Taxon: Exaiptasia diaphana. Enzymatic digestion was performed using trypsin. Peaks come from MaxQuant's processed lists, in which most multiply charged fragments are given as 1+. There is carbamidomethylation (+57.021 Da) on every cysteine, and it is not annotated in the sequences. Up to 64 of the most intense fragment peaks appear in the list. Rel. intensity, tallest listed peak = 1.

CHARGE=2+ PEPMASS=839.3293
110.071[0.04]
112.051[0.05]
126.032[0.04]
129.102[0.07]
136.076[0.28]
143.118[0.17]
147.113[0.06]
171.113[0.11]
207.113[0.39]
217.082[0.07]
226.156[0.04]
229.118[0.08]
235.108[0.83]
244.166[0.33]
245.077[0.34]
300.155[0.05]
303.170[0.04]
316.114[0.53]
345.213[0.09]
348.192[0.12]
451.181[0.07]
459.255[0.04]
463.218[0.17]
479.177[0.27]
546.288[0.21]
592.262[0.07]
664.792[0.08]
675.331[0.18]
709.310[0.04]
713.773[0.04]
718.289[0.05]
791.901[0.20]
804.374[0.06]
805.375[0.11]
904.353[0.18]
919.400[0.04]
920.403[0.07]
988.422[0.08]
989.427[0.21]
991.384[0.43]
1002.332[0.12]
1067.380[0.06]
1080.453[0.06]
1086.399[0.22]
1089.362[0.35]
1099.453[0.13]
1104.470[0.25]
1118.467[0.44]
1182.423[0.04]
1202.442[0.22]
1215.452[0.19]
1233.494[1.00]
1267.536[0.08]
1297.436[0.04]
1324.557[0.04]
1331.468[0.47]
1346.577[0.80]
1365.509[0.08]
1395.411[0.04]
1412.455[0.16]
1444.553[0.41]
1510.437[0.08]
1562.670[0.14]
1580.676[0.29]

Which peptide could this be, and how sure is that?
{"YALDES(ph)DEESNTPK": "99%"}

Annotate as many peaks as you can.
129.102 is y1-H2O, 136.076 is imm(Y), 147.113 is y1, 207.113 is a2, 226.156 is y2-H2O, 235.108 is b2, 244.166 is y2, 300.155 is internal-ALD, 345.213 is y3, 348.192 is b3, 459.255 is y4, 463.218 is b4, 546.288 is y5, 592.262 is b5, 675.331 is y6, 713.773 is y12-NH3++, 804.374 is y7, 919.400 is y8, 988.422 is y9-H3PO4, 1086.399 is y9, 1215.452 is y10

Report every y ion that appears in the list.
y1, y2, y3, y4, y5, y6, y7, y8, y9 and y10.

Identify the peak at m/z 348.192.
m/z 348.192 is identified as b3, representing the first 3 residues (YAL), charge 1+.

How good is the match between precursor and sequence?
We calculate m/z 839.3300, so the error is -0.8 ppm.

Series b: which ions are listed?
b2, b3, b4 and b5.